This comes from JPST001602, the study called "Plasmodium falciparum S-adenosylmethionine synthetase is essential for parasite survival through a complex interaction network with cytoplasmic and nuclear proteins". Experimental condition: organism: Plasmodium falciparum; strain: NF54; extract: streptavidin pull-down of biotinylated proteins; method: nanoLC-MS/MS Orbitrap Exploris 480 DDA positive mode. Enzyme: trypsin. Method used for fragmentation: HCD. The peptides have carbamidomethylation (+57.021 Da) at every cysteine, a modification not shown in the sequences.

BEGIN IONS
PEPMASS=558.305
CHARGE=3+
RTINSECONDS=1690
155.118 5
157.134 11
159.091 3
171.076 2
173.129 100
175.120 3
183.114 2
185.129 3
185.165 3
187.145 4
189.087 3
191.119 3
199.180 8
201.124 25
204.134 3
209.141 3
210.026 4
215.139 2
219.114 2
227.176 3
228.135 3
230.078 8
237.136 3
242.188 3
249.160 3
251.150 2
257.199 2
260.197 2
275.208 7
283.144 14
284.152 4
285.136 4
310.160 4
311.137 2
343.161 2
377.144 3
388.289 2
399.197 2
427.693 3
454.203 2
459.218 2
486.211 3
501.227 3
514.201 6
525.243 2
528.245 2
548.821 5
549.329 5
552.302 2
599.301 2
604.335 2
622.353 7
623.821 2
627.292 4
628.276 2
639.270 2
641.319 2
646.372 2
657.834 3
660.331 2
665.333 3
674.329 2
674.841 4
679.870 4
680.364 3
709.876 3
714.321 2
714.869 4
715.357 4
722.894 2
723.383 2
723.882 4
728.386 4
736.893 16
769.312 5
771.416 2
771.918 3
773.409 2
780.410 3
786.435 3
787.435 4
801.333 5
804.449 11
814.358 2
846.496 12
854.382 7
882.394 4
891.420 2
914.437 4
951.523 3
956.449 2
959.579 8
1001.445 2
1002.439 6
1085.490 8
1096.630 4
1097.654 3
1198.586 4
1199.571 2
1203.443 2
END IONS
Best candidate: TVNDFHLSLEEIKK, 99%
Modifications: none | Matched intensity: 47% | Cleavages seen: 11 of 13 | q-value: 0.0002 | Measured neutral mass: 1671.893 Da | Residues whose order the peaks leave open: none
Fragment ions:
ion	m/z
a2	173.129
b2-H2O	183.114
b2	201.124
ND internal	230.078
IK internal	242.188
HL internal	251.150
y2-H2O	257.199
y2	275.208
FH internal	285.136
NDF internal	377.144
y3	388.289
NDFH internal	514.201
y9++	548.821
parent-H2O+++	552.302
y10++	622.353
y5	646.372
y11++	679.870
b6	714.321
y12-NH3++	728.386
y12++	736.893
y13++	786.435
y7	846.496
b8	914.437
y8	959.579
y9	1096.630